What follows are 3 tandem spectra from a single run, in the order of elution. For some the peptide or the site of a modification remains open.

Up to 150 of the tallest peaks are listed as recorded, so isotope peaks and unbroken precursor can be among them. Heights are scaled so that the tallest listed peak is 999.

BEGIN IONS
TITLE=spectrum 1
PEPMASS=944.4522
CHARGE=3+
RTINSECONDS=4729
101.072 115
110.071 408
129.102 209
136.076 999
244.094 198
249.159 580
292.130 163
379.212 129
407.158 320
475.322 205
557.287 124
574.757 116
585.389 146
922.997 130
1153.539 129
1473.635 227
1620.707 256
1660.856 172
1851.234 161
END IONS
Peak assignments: y4 475.322; y12 1473.635; y13 1620.707; y1-H2O 129.102; a2 249.159; internal-QD 244.094; internal-YQ 292.130; internal-GALH 379.212; internal-YQD 407.158; Q immonium 101.072; H immonium 110.071; Y immonium 136.076
Candidate: IYQDVTLGALHFEEDEDDEHSLKK (weak, 60%); or anything else (weak, 40%)
Precursor neutral mass: 2830.335 Da

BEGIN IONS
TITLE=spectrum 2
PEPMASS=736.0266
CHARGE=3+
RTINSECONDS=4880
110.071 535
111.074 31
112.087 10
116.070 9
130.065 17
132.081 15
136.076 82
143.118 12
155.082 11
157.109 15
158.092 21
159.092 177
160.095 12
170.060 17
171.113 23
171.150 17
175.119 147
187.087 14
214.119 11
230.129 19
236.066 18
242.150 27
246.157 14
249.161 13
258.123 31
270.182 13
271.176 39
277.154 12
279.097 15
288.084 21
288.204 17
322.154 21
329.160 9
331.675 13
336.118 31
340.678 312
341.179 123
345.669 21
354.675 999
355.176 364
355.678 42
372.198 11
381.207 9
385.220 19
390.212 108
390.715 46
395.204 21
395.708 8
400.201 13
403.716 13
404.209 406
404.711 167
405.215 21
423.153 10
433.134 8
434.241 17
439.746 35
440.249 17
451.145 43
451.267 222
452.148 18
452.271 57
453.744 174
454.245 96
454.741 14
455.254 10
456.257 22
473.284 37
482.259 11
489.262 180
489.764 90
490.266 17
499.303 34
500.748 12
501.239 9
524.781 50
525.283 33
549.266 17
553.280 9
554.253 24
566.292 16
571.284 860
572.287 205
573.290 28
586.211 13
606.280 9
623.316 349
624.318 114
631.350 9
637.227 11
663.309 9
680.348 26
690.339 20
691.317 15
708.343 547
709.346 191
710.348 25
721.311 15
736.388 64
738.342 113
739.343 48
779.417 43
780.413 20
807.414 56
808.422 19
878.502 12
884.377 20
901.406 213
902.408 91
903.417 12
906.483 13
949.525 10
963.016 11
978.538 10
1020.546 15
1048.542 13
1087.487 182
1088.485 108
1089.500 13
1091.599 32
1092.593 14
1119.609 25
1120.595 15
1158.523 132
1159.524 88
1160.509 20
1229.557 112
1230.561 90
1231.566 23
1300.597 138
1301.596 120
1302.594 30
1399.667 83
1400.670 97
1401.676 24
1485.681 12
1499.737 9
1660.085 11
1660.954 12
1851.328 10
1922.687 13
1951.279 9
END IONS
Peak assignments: y1 175.119; y2 288.204; y3 451.267; y4 566.292; y5 623.316; y6 738.342; y7 901.406; y8 1087.487; y9 1158.523; y10 1229.557; y11 1300.597; y12 1399.667; b3 385.220; b4 456.257; b5 571.284; b6 708.343; b6^2 354.675; b7 807.414; b7^2 404.209; b8 906.483; b8^2 453.744; b9^2 489.262; b10^2 524.781; y1-H2O 157.109; y1-NH3 158.092; y2-NH3 271.176; y3-NH3 434.241; y4-NH3 549.266; y6-NH3 721.311; y7-NH3 884.377; b5-NH3 554.253; b6-H2O 690.339; b6-NH3 691.317; b6-H2O^2 345.669; b7-H2O^2 395.204; a6 680.348; a7 779.417; internal-VA-CO 143.118; internal-VA 171.113; internal-AAA 214.119; internal-AW-CO 230.129; internal-VAA 242.150; internal-YL-CO 249.161; internal-AW 258.123; internal-VVA 270.182; internal-YL 277.154; internal-YD 279.097; internal-DGD 288.084; internal-AAW 329.160; internal-YDG 336.118; internal-AAAW 400.201; internal-YDGD 451.145; H immonium 110.071; R-NH3 immonium 112.087; Y immonium 136.076; W immonium 159.092; H immonium M+1 111.074; W immonium M+1 160.095; b6^2 M+1 355.176; b6^2 M+2 355.678; b7-H2O^2 M+1 395.708; b7^2 M+1 404.711; b7^2 M+2 405.215; internal-YDGD M+1 452.148; y3 M+1 452.271; b8^2 M+1 454.245; b9^2 M+1 489.764; b9^2 M+2 490.266; b10^2 M+1 525.283; b5 M+1 572.287; b5 M+2 573.290; y5 M+1 624.318; b6 M+1 709.346; b6 M+2 710.348; y6 M+1 739.343; a7 M+1 780.413; b7 M+1 808.422; y7 M+1 902.408; y7 M+2 903.417; y8 M+1 1088.485; y9 M+1 1159.524; y10 M+1 1230.561; y10 M+2 1231.566; y11 M+1 1301.596; y11 M+2 1302.594; y12 M+1 1400.670; y12 M+2 1401.676
Candidate: RVEADHVVAAAWYDGDYLR (very strong, 99%)
PTMs: none | Chemical formula: C99H144N28O30 | Matched intensity: 86% | Bonds covered: 16 of 18 | Precursor neutral mass: 2205.058 Da

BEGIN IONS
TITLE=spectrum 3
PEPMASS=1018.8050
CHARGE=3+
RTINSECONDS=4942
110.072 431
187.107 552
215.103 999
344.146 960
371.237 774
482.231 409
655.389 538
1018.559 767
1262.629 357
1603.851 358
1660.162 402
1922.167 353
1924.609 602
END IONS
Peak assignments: y3 371.237; y6 655.389; b2 215.103; b3 344.146; a2 187.107; H immonium 110.072
Candidate: VDEISPDIDDTDHATYFEQAHNGIPVR (weak, 60%); or anything else (weak, 40%)
Precursor neutral mass: 3053.393 Da

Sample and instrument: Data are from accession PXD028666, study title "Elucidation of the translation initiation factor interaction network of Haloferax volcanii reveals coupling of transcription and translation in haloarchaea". Biological source: Haloferax volcanii. Experimental condition: material: cytoplasmic extract, nickel affinity eluate; extract: His6-tag co-affinity isolation, tryptic digest. The proteins were cleaved with trypsin. Instrument: LTQ Orbitrap Velos (fragmentation by HCD).